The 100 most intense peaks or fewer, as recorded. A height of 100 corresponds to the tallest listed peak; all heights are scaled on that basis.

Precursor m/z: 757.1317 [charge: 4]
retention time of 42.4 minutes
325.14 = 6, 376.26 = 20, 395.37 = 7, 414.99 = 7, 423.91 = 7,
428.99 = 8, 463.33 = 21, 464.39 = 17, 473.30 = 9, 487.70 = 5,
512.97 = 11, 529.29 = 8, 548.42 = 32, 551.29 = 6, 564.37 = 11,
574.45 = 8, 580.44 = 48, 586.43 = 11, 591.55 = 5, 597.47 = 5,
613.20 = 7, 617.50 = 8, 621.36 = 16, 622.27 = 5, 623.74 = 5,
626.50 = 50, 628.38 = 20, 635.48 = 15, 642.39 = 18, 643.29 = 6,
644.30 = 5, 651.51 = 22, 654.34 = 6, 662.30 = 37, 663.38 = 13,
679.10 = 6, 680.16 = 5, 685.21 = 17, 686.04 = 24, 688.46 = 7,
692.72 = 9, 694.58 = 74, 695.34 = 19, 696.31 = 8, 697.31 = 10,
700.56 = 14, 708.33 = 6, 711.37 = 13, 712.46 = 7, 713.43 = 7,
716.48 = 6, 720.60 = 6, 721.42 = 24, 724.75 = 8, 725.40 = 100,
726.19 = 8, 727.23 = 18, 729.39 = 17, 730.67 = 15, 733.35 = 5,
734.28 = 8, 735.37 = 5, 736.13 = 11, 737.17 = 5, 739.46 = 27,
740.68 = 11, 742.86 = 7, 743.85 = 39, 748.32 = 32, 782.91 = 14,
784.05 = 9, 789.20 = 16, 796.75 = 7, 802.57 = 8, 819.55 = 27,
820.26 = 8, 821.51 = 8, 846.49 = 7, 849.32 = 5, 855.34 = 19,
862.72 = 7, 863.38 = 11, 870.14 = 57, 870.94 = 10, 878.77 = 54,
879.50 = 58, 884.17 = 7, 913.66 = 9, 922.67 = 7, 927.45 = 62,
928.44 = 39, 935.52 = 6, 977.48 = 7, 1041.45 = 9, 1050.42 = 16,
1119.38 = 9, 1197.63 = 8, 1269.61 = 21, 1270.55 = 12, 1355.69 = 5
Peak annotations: {"376.26": "y1+", "463.33": "y2+", "564.37": "y3+", "621.36": "y4+", "395.37": "y6++", "846.49": "y7+", "423.91": "y7++", "651.51": "y11++", "730.67": "y13++", "878.77": "y16++", "922.67": "y17++", "662.30": "b4+", "927.45": "b7+", "548.42": "b9++", "1269.61": "b11+", "748.32": "b13++", "819.55": "b15++", "863.38": "b16++", "739.46": "b13-H2O++", "622.27": "y4+ 13C", "663.38": "b4+ 13C", "928.44": "b7+ 13C", "1270.55": "b11+ 13C"}
Peptide call: (tmt)-ESSEPPAPASSPEAASPTEQGPAGTSK(tmt)
Conf.: 0.99
Formula: C122[13C]8H207N31[15N]2O49; Theoretical neutral mass: 3024.4929 Da; Error: +1.6 ppm; Matched intensity: 31%; Backbone bonds with an ion: 15 of 26; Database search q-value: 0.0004; Organism: Homo sapiens; Observed mass: 3024.498 Da

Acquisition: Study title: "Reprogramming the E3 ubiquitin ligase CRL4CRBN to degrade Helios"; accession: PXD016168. Source organism: Homo sapiens. The sample: run type: fraction series; strain: Jurkat; material: cells; health: T-cell acute lymphoblastic leukemia cell line; time: 4 hours; tmt channels: vehicle (DMSO) x3, ALV1 1 µM, ALV2 1 µM; fraction: 2. Peptides were generated by digestion with trypsin. Instrument and fragmentation method: Orbitrap Fusion Lumos, CID. Fragment masses are of low resolution, good to about 0.5 m/z.